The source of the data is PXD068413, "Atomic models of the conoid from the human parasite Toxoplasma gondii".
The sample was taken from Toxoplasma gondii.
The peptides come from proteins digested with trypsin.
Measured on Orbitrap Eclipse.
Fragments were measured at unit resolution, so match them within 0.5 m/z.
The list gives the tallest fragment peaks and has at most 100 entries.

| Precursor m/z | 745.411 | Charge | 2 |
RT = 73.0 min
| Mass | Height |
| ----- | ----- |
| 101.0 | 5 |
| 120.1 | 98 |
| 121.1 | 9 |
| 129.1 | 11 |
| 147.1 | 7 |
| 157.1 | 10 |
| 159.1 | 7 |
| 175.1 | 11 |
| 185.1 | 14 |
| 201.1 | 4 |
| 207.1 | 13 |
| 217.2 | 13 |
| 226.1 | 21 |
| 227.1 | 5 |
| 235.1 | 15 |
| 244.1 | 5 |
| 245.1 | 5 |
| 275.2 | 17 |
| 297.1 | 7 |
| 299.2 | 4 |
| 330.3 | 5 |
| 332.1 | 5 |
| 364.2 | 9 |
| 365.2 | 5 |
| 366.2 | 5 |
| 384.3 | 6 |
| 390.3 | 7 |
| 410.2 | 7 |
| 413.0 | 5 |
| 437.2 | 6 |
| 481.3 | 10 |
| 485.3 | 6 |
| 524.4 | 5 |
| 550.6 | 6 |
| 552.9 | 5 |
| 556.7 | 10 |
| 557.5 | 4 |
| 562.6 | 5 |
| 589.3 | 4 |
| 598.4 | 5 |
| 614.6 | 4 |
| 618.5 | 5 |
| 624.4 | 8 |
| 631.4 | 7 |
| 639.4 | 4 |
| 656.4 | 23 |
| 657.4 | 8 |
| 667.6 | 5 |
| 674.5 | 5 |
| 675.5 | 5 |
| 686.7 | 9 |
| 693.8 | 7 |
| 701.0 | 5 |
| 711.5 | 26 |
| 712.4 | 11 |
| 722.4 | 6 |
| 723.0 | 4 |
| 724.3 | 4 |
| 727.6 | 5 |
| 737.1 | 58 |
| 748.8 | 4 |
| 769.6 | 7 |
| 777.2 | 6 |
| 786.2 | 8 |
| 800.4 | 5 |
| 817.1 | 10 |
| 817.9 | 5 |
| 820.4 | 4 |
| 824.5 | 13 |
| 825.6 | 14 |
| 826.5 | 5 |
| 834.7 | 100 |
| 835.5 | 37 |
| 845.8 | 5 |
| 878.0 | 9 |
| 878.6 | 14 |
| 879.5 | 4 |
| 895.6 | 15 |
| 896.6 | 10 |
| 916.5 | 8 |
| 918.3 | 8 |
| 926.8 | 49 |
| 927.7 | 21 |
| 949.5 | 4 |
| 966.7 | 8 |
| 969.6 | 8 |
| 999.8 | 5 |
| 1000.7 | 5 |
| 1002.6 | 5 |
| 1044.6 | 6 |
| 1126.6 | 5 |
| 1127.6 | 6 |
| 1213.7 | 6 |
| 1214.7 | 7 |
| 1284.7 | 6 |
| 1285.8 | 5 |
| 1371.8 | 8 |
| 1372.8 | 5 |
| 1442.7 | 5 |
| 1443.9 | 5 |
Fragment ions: 175.1 y1 +R; 834.7 y7; 949.5 y8 +D; 656.4 b6; 769.6 b7 +L; 916.5 b8 +F; 1044.6 b9 +Q; 157.1 y1-H2O; 244.1 y2-H2O; 524.4 b5-NH3; 639.4 b6-NH3; 129.1 a1; 120.1 imm. F; 657.4 b6 isotope; 835.5 y7 isotope
Sequence: REGVVDLFQLASR
Match confidence: 0.99
Modifications: none | Formula: C65H108N20O20 | Monoisotopic mass: 1488.8049 Da | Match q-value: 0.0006 | From protein: Uncharacterized protein (TGME49_225020, S8G5Q1) | Order taken from the database: R1-V5, L10-S12